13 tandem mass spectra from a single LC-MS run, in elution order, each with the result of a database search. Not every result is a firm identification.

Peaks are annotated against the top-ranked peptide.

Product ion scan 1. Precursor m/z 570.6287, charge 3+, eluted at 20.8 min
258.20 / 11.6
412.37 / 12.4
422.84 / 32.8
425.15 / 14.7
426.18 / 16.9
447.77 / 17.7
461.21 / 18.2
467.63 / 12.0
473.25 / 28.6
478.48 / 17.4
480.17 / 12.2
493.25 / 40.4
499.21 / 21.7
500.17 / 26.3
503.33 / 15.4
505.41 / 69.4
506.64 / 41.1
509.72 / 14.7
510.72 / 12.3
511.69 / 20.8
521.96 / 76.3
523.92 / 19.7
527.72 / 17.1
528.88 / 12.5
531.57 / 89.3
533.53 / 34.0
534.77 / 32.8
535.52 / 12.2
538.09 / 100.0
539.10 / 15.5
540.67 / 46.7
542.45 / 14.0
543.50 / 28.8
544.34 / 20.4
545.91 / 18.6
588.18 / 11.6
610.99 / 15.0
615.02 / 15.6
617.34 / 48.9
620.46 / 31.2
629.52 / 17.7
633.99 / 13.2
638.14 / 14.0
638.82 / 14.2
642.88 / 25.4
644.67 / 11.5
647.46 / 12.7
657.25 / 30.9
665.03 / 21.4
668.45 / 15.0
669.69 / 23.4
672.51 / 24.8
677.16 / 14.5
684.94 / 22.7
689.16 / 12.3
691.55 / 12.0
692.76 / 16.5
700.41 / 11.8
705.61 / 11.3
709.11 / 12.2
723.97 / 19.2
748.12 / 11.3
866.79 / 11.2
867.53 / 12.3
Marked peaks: no ion series assigned
Top hit: not identified

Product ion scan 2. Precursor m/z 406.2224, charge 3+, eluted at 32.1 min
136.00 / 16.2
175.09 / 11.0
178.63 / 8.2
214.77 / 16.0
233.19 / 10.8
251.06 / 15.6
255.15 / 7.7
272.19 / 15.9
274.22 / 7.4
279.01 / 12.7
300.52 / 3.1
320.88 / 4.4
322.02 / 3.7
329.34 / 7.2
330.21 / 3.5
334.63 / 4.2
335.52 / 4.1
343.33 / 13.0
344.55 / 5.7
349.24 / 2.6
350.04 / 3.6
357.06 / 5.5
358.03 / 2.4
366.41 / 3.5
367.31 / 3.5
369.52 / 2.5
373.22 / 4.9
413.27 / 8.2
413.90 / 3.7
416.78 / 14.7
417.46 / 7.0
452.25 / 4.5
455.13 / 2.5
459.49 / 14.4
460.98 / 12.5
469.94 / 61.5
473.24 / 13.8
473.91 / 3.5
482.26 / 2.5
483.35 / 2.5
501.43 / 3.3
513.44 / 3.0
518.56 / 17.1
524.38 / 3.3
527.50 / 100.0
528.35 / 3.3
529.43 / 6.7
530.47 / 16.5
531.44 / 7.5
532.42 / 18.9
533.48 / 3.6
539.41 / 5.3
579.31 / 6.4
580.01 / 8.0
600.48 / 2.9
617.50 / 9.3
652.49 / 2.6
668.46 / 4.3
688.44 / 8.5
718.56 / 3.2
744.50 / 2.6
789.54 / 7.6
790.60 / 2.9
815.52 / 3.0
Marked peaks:
- 175.09: y1
- 214.77: b3²⁺
- 272.19: y2
- 279.01: b5²⁺
- 343.33: b6²⁺
- 416.78: b7²⁺
- 473.24: b8²⁺
- 532.42: y4
- 533.48: y4+i
- 718.56: y6
- 789.54: y7
- 790.60: y7+i
Top hit: RRDAGEFIPR [0.99]
Calculated monoisotopic mass: 1215.6473 Da; Backbone bonds with an ion: 7 of 9; Species: Haloferax volcanii

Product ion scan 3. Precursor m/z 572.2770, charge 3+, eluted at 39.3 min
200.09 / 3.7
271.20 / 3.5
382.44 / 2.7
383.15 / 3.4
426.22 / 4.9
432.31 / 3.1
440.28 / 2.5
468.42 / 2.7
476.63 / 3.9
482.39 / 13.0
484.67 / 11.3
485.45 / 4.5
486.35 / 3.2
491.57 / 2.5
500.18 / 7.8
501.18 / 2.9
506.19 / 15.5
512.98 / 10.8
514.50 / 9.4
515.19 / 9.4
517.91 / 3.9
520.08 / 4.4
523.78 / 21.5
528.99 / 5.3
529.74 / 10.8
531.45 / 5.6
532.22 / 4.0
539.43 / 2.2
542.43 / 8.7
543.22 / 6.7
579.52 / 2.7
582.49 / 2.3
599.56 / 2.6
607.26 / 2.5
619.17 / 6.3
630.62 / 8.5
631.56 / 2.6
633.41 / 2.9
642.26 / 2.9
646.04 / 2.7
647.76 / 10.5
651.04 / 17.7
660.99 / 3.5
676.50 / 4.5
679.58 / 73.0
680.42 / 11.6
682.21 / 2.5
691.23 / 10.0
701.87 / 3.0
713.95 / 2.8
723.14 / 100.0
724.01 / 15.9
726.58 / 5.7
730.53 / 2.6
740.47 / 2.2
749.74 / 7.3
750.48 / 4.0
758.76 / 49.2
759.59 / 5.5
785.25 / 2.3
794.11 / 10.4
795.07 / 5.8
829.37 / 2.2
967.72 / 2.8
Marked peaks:
- 200.09: b3
- 271.20: b4
- 432.31: y4
- 482.39: y14³⁺
- 484.67: y9²⁺
- 506.19: y15³⁺
- 512.98: y10²⁺
- 529.74: y16³⁺
- 531.45: y5
- 651.04: y12²⁺
- 679.58: y13²⁺
- 691.23: b8
- 723.14: y14²⁺
- 758.76: y15²⁺
- 794.11: y16²⁺
Top hit: AGAASGM(+15.99)EGVEHAVSVAR [0.99]
Calculated monoisotopic mass: 1713.8104 Da; Backbone bonds with an ion: 9 of 17; Species: Haloferax volcanii

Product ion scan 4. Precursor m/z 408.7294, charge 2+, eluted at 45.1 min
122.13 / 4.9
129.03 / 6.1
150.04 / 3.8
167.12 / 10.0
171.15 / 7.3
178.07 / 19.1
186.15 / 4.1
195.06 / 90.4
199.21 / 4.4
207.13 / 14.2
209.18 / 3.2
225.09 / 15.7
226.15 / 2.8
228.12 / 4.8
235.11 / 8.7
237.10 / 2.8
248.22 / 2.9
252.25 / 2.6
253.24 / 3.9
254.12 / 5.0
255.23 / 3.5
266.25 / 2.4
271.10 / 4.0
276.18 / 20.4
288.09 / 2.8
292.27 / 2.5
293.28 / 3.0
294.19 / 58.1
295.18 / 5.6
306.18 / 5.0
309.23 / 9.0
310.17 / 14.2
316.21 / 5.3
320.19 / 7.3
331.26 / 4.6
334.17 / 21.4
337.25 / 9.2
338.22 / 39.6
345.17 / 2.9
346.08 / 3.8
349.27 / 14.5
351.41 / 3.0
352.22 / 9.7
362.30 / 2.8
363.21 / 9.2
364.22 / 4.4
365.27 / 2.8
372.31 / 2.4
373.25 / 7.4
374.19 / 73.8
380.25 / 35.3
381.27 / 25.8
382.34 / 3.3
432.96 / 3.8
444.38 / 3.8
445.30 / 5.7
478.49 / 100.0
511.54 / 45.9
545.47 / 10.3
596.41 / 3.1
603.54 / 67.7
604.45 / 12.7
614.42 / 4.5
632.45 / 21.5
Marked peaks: no ion series assigned
Top hit: no peptide assigned

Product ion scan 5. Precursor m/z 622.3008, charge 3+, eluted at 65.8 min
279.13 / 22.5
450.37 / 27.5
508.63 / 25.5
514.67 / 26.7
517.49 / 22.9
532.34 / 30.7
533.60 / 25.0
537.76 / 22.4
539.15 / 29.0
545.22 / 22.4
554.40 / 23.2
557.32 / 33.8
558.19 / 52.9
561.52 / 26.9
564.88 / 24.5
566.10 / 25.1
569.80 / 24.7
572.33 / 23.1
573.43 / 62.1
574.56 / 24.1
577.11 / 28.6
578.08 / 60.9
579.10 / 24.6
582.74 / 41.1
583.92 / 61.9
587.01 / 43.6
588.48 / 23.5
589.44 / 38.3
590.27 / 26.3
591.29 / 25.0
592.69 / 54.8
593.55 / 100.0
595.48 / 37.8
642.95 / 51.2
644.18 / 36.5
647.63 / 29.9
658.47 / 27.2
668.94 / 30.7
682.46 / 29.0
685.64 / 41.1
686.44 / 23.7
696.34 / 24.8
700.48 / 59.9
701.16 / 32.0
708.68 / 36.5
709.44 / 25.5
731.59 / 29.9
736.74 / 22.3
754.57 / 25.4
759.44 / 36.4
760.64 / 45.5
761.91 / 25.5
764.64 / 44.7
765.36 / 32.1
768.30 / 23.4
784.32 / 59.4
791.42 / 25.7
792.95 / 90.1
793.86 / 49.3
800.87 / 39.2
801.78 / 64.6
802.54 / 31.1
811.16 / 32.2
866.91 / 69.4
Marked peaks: no ion series assigned
Top hit: unknown

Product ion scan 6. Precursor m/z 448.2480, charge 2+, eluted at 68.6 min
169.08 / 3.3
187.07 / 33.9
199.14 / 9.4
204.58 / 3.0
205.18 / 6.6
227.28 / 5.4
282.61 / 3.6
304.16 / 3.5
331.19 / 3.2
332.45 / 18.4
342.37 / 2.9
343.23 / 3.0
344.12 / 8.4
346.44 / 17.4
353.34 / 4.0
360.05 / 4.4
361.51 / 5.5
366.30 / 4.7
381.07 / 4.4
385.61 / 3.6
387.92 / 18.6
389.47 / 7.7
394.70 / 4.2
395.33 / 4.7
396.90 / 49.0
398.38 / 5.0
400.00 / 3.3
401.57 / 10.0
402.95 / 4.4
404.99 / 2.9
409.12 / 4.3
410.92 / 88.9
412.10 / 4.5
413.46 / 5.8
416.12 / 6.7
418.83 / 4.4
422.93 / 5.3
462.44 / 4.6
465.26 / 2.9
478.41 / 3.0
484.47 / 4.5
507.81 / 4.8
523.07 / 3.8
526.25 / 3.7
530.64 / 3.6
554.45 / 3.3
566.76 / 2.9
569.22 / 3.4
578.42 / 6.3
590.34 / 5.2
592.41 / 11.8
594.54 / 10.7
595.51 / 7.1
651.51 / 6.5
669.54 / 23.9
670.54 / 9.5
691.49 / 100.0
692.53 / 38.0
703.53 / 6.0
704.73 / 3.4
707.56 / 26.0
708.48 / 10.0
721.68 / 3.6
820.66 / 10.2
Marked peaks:
- 199.14: a2
- 205.18: y2
- 227.28: b2
- 304.16: y3
- 342.37: b3
- 346.44: b6²⁺
- 410.92: b7²⁺
- 554.45: y5
- 592.41: b5
- 669.54: y6
- 670.54: y6+i
- 691.49: b6
- 692.53: b6+i
- 820.66: b7
Top hit: LLDHLVEG [0.55]

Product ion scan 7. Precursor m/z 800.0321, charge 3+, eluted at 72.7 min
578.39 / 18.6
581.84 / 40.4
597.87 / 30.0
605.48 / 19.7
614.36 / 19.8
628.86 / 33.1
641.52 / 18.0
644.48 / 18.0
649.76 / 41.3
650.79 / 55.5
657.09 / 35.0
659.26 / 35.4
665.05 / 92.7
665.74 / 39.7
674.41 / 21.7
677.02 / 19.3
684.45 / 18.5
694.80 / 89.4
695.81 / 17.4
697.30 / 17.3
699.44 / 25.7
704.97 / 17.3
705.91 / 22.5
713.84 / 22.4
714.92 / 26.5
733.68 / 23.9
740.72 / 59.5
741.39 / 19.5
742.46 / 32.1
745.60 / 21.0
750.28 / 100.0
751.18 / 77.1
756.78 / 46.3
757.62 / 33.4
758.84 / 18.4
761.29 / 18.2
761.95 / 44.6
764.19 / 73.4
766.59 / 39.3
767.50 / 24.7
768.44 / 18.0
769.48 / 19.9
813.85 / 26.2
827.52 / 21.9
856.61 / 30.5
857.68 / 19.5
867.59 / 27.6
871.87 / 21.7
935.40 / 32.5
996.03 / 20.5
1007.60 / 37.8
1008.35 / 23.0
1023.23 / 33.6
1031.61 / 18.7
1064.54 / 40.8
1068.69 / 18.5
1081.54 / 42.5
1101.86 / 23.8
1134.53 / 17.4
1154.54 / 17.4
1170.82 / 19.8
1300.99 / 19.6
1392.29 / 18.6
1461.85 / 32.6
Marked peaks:
- 694.80: b13²⁺
- 766.59: y6
- 767.50: y6+i
- 867.59: b16²⁺
- 1081.54: y9
- 1170.82: b11
Top hit: LESVRDNGDIAFAEDTPDDYR [0.40]

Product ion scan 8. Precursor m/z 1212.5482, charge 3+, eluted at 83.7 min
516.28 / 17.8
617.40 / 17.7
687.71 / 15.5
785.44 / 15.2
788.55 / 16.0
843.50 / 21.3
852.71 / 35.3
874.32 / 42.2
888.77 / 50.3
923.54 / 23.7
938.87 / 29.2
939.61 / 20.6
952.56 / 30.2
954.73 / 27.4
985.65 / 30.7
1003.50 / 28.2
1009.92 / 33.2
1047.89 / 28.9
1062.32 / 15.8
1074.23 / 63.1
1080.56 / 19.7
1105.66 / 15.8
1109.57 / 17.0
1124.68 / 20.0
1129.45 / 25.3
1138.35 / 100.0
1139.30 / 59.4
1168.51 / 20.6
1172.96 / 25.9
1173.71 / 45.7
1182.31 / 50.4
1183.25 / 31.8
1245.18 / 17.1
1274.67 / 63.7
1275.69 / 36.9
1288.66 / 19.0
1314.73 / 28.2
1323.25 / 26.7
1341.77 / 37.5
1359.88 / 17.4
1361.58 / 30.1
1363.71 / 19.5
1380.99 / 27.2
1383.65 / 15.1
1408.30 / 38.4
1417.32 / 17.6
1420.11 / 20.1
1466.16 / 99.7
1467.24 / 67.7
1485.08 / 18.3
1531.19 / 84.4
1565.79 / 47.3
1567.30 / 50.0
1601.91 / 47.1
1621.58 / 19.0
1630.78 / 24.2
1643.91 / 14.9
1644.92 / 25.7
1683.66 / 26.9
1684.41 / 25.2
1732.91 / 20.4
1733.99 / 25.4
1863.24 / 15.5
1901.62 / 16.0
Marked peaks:
- 788.55: b15²⁺
- 852.71: b17²⁺
- 952.56: b19²⁺
- 1138.35: b22²⁺
- 1274.67: y13
- 1275.69: y13+i
- 1323.25: b26²⁺
- 1341.77: b13-H2O
- 1359.88: b13
- 1361.58: y14
- 1380.99: b27²⁺
- 1466.16: b29²⁺
- 1565.79: b31²⁺
Top hit: ATVPGAKPLHEEESEGAAELEESPADDAVEAADETA [0.90]
Calculated monoisotopic mass: 3634.6282 Da; Backbone bonds with an ion: 10 of 35; Species: Haloferax volcanii

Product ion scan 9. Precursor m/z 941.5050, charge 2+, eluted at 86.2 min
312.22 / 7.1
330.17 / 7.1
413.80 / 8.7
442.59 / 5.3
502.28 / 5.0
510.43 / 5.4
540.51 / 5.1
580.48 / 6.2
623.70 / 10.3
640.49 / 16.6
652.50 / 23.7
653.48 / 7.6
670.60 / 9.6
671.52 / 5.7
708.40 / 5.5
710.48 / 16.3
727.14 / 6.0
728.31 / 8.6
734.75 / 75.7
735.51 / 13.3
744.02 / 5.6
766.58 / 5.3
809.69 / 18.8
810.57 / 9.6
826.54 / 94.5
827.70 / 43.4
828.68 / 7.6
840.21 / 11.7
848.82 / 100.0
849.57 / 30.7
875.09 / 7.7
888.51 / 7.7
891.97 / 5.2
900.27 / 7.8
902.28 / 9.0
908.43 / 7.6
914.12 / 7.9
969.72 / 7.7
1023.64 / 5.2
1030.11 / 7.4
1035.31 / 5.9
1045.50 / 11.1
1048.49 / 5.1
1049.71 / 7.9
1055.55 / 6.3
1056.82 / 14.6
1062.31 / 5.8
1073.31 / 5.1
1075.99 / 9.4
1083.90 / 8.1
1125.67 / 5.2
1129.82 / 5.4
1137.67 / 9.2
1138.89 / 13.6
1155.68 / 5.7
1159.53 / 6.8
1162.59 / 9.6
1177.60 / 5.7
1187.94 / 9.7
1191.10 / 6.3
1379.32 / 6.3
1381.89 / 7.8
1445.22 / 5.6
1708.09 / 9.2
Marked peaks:
- 640.49: y5
- 710.48: b7-H2O
- 728.31: b7
- 734.75: y13²⁺
- 809.69: b8-H2O or y7-NH3
- 826.54: y7
- 827.70: y7+i
- 848.82: y15²⁺
- 1055.55: y9
- 1056.82: b10
- 1137.67: y10-NH3
- 1708.09: b16
Top hit: ADLDTLVVNDGEPIVRR [0.90]
Calculated monoisotopic mass: 1880.9956 Da; Backbone bonds with an ion: 7 of 16

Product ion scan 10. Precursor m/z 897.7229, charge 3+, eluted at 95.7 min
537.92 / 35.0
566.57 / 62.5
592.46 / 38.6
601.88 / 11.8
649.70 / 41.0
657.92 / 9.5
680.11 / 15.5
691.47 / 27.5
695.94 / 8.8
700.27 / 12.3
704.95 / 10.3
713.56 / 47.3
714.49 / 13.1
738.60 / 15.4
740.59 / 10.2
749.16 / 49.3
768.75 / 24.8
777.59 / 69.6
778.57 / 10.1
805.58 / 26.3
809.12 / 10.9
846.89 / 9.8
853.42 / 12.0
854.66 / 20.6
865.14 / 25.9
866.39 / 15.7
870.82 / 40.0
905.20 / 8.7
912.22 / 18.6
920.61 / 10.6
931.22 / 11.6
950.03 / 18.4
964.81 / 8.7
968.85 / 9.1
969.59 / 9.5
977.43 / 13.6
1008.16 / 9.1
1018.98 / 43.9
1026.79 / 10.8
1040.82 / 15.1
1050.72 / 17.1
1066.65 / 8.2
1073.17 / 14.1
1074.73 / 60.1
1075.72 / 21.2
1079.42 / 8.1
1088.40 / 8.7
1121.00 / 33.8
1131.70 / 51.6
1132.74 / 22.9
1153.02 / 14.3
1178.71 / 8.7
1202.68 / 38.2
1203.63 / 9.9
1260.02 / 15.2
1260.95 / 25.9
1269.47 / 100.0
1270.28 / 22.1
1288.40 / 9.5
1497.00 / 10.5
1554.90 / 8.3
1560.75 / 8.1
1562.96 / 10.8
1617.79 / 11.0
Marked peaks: no ion series assigned
Top hit: no peptide assigned

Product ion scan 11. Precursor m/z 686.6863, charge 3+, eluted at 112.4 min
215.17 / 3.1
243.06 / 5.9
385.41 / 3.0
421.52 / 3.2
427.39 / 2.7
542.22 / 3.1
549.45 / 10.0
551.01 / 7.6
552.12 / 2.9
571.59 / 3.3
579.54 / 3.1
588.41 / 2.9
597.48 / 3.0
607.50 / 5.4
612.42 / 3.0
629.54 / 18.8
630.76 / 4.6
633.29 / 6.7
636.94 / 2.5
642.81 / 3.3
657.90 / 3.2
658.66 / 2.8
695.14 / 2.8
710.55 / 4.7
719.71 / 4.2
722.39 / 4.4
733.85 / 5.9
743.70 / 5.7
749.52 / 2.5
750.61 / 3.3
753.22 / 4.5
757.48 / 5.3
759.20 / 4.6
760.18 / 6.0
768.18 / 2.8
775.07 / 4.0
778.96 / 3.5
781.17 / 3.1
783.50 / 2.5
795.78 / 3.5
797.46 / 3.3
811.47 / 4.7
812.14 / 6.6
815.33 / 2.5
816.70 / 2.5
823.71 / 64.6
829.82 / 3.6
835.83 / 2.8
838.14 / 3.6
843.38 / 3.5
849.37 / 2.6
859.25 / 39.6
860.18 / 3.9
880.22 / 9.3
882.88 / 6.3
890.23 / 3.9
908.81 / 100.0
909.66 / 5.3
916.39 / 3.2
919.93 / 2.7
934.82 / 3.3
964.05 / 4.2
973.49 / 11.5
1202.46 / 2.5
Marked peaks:
- 215.17: a2
- 243.06: b2
- 549.45: y14³⁺
- 612.42: b11²⁺
- 710.55: y12²⁺
- 722.39: y6
- 775.07: y13²⁺
- 823.71: y14²⁺
- 859.25: y15²⁺
- 908.81: y16²⁺
Top hit: IEVAPEELDRALDADFVR [0.95]
Calculated monoisotopic mass: 2057.0429 Da; Backbone bonds with an ion: 7 of 17; Species: Haloferax volcanii

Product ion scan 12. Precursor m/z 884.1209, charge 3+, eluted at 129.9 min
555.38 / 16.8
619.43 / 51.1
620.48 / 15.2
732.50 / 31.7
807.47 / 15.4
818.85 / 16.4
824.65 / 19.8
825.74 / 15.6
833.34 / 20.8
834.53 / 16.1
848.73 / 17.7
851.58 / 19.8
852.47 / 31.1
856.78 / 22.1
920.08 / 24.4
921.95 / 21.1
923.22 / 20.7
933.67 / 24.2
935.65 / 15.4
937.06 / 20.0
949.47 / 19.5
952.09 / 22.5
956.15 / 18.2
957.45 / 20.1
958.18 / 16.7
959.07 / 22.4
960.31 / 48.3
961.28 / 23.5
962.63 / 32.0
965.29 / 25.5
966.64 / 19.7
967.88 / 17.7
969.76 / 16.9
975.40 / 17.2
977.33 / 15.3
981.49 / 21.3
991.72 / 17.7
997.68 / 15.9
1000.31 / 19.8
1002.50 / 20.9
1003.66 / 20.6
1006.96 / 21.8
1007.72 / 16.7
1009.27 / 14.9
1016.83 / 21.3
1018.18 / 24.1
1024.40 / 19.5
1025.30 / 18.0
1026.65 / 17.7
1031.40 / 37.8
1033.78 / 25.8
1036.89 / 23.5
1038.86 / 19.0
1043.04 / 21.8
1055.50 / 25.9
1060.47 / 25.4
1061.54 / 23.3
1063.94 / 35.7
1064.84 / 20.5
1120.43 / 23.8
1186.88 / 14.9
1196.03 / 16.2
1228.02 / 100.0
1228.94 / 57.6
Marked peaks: no ion series assigned
Top hit: unidentified

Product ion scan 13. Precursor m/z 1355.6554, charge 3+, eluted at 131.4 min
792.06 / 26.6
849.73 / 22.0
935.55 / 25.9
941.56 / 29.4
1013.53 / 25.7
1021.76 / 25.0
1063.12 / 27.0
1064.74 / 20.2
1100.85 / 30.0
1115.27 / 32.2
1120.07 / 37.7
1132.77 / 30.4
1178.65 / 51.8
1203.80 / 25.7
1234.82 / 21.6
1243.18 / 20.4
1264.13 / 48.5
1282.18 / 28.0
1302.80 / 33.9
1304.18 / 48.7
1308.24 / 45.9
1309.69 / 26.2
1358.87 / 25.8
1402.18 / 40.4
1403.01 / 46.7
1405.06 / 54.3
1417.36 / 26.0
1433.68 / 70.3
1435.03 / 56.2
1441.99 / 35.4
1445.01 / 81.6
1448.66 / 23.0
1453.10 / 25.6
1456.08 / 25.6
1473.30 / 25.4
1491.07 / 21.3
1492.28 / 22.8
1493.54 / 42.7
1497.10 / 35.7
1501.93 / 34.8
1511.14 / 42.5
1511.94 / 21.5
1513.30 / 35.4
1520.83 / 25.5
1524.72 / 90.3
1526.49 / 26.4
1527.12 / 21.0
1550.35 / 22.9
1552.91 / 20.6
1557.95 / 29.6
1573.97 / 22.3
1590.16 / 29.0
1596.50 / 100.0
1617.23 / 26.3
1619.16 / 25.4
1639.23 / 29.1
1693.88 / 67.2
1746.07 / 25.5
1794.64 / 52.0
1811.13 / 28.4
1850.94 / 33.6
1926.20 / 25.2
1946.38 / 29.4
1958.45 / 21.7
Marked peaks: no ion series assigned
Top hit: unknown

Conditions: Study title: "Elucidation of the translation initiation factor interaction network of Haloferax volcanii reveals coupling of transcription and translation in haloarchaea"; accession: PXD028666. Organism of origin: Haloferax volcanii. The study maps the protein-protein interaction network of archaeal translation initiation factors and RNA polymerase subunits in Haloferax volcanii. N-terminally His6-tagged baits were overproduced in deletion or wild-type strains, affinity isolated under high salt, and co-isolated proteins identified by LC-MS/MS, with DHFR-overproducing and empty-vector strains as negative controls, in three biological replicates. Conditions of this sample: material: cytoplasmic extract, nickel affinity eluate; extract: His6-tag co-affinity isolation, tryptic digest. The protease here was trypsin. Instrument = LTQ Orbitrap Velos; fragmentation = CID. MS2 resolution: low (0.5 m/z tolerance).